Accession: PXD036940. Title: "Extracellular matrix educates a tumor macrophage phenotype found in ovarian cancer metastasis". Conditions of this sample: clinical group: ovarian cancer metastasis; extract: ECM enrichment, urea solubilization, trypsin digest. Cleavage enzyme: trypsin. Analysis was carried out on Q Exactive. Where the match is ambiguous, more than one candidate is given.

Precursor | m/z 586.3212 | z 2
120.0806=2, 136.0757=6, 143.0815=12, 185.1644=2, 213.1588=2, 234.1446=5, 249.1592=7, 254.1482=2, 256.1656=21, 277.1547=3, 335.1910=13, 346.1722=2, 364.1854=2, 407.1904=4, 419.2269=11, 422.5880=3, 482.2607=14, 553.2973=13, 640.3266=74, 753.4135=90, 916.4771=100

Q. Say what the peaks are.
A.
y8: 916.48
y7: 753.41
y6: 640.33
b2: 256.17
y4: 482.26
y5: 553.30
y3: 335.19
b1: 143.08
b3: 419.23
Y immonium: 136.08
y2: 234.14
int. SAFT: 407.19
y5++: 277.15
int. YLS: 364.19
F immonium: 120.08

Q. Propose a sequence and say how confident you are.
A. [Carbamyl]-VLYLSAFTSK
Confidence: 0.85

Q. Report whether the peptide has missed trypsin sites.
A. Zero.

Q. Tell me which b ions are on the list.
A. b1, b2 and b3.

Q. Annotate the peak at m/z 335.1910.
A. m/z 335.1910 is identified as y3, representing the last 3 residues (TSK), charge 1+.